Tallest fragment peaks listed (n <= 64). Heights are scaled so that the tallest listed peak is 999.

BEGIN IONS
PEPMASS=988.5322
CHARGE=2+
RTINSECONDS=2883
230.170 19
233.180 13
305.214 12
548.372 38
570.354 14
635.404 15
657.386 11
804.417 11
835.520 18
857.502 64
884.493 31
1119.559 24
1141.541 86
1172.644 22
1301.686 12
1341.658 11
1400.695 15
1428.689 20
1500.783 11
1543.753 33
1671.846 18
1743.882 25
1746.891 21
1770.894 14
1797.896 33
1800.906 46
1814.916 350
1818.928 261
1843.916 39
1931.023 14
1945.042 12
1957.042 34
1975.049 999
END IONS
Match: [TMTpro]-GNAQESLDTVSPK[TMTpro], carrying a sodium ion in place of a proton (+21.982 Da) at an undetermined site
Chance of being right: 0.40
Not ruled out: another sequence or form (confidence 0.60)
Observed mass: 1975.050 Da
Assigned peaks: 548.372: y(2) +PK[TMTpro] | 635.404: y(3) +S | 835.520: y(5) +TV | 1172.644: y(8) +SLD[Cation:Na] | 1301.686: y(9) +E | 1500.783: y(11) +AQ | 804.417: b(5) | 1141.541: b(8) +SLD[Cation:Na] | 1341.658: b(10) +TV | 1428.689: b(11) +S | 1400.695: a(11) | 305.214: tag ion

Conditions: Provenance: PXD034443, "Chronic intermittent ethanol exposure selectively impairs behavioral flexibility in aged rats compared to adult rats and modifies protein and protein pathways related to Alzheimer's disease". The sample under study is from Rattus norvegicus. The sample: material: hippocampus; time: aged (70 weeks old at start); tmt mix: ethanol gavage and water gavage rats; fraction: 19. The sample was digested using trypsin. Measured on Q Exactive HF.